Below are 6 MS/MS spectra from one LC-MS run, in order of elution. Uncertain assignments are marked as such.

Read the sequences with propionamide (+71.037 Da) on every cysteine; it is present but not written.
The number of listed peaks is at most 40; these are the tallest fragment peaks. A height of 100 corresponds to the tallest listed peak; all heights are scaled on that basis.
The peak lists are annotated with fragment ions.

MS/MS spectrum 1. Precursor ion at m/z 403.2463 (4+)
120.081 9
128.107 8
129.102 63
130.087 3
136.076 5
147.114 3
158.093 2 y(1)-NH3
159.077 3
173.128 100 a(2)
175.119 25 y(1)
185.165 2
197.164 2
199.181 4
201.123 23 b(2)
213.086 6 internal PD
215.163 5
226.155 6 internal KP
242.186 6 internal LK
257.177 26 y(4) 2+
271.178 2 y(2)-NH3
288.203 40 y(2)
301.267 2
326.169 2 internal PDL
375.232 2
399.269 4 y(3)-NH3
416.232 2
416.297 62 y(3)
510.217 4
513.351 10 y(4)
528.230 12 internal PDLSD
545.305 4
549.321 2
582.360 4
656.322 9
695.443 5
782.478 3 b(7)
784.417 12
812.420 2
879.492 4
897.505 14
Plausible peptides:
#1 SILKKPDLSDPKLR, fairly high, 90%
Precursor error: -0.1 ppm
Observed mass: 1608.956 Da

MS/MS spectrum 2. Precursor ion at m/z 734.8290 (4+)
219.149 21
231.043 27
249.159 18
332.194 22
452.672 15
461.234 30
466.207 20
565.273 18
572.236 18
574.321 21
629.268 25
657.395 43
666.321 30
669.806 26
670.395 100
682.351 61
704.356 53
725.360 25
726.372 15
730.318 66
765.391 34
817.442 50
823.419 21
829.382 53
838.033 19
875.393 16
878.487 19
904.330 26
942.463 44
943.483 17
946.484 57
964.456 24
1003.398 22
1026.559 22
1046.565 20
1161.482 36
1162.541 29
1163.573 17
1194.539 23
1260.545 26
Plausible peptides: unassigned
Observed mass: 2935.287 Da

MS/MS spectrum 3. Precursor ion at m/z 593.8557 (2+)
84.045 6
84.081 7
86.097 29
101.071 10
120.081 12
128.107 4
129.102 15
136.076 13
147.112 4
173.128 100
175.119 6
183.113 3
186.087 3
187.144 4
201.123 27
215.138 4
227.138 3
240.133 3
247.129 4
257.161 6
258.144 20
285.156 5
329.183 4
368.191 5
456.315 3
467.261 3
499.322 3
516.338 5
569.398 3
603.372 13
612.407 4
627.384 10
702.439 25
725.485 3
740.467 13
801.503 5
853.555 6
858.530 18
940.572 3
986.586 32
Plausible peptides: no peptide assigned
Observed mass: 1185.697 Da

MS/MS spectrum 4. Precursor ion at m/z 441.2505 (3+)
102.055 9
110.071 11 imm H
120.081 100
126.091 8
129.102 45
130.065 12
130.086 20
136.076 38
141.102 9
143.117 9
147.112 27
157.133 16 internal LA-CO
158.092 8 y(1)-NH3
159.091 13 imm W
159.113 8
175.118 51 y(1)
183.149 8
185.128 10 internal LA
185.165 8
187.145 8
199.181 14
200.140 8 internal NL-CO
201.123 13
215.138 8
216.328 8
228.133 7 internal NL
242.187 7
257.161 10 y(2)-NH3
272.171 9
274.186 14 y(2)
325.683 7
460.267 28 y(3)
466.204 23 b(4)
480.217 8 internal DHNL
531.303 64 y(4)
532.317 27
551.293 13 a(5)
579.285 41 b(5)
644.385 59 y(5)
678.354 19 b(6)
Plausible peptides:
#1 VDHNLVLAWVR, high, 99%
Precursor error: -0.4 ppm
Observed mass: 1320.730 Da

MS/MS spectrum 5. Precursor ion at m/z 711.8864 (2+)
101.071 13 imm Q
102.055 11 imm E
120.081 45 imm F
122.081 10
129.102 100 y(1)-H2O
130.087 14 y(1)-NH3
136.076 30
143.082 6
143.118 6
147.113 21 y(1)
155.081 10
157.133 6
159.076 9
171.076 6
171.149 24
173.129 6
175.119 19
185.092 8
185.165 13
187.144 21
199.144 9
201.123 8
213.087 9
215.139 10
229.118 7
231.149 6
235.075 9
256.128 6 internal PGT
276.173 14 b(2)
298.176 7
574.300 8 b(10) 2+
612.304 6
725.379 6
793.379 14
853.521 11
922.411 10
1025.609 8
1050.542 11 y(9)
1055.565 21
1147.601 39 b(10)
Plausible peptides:
#1 KFPGTVQELFEK, medium, 75%
Observed mass: 1421.758 Da

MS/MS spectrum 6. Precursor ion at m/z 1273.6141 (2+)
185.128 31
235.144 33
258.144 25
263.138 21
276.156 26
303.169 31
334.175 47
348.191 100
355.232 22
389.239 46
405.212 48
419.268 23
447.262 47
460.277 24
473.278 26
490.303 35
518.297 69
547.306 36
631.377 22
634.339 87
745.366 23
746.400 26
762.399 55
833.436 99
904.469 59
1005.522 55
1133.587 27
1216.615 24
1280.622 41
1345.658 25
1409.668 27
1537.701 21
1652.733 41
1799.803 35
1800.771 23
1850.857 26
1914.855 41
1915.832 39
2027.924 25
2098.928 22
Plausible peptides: unassigned
Observed mass: 2545.214 Da

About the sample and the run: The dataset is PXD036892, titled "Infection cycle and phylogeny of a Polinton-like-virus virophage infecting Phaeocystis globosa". The study isolates and characterises a virophage (PgVV-14T) that co-infects the alga Phaeocystis globosa together with the giant virus PgV-14T. Proteomics was done on purified viral particles, a virophage-only lysate, and infected versus control cells at early, middle and late infection (4, 6 and 8 h). Sample details: method: Q Exactive HF. Proteolysis was carried out with trypsin. Frag. method: HCD.